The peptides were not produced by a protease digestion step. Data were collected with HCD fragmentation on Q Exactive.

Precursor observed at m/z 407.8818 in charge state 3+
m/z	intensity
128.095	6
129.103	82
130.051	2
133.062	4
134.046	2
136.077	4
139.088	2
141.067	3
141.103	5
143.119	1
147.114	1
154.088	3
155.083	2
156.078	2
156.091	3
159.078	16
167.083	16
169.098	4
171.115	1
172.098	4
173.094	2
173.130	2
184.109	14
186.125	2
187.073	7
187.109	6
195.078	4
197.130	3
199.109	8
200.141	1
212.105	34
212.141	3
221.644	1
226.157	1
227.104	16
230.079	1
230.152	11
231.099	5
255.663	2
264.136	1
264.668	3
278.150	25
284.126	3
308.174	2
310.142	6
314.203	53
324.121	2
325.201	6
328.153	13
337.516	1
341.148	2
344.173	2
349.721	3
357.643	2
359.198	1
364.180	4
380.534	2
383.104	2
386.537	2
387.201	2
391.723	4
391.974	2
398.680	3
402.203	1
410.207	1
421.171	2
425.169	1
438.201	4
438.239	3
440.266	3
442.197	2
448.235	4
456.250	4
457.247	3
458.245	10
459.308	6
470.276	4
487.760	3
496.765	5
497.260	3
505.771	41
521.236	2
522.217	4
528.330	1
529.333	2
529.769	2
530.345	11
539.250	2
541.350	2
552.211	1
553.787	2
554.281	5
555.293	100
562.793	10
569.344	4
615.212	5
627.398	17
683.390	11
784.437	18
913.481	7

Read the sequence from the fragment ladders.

Charge 3+ and m/z 407.8818 put the neutral mass of the precursor at 1220.624 Da.

y-ion series, C-terminus onward, starting at 19.018 (water plus a proton):
y1 134.046: +115.028 = D
y2 231.099: +97.053 = P
y3 387.201: +156.102 = R
y5 555.293: +168.092 = perhaps A + P (order unknown)
y6 683.390: +128.097 = K
y7 784.437: +101.047 = T
y8 913.481: +129.044 = E
What is left from the last y ion to MH+: 308.15 = a gap, not read here

Take a proton (1.007) as the start and read the b series from the N-terminus:
b2 212.105: +211.098 = perhaps N + P (order unknown)
b4 438.201: +226.096 = perhaps E + P (order unknown)
b5 539.250: +101.049 = T

Joining the ladders at b 212.105 and y 913.481: 97.05 = P

From these steps alone: {211.098}PETK{168.092}RPD.

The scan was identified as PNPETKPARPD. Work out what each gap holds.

211.098: PN, 211.096 by calculation
168.092: PA, 168.090 by calculation
The peptide's calculated mass is 1220.615 Da.

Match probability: 99%
Labelled peaks: y5+ (555.29); y9++ (505.77); b2+ (212.11); y5++ (278.15); y7+ (784.44); int(PE) (227.10); a2+ (184.11); int(PET) (328.15); int(TK) (230.15); y6+ (683.39); y10++ (562.79); int(PE-CO) (199.11); y8+ (913.48); int(PET-H2O) (310.14); int(PAR) (325.20); y9-H2O++ (496.77); y10-NH3++ (554.28); int(PA-CO) (141.10); y2+ (231.10); y8-H2O++ (448.24); b2-NH3+ (195.08); b4+ (438.20); int(PA) (169.10); int(PETK) (456.25); int(TK-H2O) (212.14); y9-NH3++ (497.26); b9-NH3++ (487.76); y8++ (457.25); y3+ (387.20); b5+ (539.25); int(NPE) (341.15); y10-H2O++ (553.79); int(NPET) (442.20); b4-NH3+ (421.17); y1+ (134.05); b5-H2O+ (521.24); y9+++ (337.52); int(ETK) (359.20); int(KP) (226.16); precursor-NH3+++ (402.20); a4+ (410.21)